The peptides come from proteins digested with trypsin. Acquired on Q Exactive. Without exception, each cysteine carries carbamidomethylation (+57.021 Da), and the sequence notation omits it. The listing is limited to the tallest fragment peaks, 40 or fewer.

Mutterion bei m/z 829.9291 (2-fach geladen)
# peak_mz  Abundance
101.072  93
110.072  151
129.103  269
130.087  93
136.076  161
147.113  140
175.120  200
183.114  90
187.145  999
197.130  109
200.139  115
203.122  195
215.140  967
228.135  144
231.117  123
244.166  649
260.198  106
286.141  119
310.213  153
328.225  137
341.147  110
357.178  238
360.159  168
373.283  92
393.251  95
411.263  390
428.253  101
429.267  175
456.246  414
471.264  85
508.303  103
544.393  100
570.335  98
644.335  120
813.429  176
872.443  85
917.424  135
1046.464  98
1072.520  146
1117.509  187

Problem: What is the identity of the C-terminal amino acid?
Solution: K, that is, lysine.

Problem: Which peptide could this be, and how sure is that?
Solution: TILTIAESADTSPDPK
ID confidence: confident
Next best: nothing close

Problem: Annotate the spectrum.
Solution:
mz,ion
147.113,y(1) +K
244.166,y(2) +P
456.246,y(4) +PD
644.335,y(6) +TS
917.424,y(9) +SAD
1046.464,y(10) +E
1117.509,y(11) +A
215.140,b(2) +TI
328.225,b(3) +L
429.267,b(4) +T
129.103,y(1)-H2O
130.087,y(1)-NH3
197.130,b(2)-H2O
310.213,b(3)-H2O
411.263,b(4)-H2O
187.145,a(2)
286.141,internal TSP

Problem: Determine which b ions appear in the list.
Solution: b2, b3 and b4.

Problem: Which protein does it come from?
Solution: Vesicular-fusion protein SEC18 (NCU03387, Q1K5G2), residues 821 to 836.

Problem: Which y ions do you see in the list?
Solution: y1, y2, y4, y6, y9, y10 and y11.

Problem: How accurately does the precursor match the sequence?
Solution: Theoretical m/z 829.9278; mass error +1.6 ppm.